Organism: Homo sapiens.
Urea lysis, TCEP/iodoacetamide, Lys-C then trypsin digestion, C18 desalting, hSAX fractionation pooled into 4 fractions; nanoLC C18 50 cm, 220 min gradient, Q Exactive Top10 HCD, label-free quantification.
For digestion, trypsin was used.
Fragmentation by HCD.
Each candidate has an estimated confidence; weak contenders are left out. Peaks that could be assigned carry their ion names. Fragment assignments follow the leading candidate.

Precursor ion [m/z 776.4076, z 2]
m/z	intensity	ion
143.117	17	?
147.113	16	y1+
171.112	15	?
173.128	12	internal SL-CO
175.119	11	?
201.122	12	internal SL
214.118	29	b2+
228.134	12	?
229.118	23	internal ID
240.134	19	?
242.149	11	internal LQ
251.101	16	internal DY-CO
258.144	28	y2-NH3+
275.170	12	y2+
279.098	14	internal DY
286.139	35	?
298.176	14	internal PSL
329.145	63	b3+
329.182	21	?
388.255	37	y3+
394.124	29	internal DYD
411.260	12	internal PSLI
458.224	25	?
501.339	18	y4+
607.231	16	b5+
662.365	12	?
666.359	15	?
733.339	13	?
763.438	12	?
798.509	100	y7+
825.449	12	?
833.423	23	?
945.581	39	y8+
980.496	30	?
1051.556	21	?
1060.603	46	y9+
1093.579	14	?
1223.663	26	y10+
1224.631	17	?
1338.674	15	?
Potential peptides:
- [Carbamyl]-GIDYDFPSLILQK (99%)
Modified residues: carbamylation on the N-terminus
Mass error: +1.7 ppm
Bond coverage: 9 of 12
Protein: MKI67 FHA domain-interacting nucleolar phosphoprotein (NIFK, Q9BYG3)
Location: 180-192
Observed mass: 1550.801 Da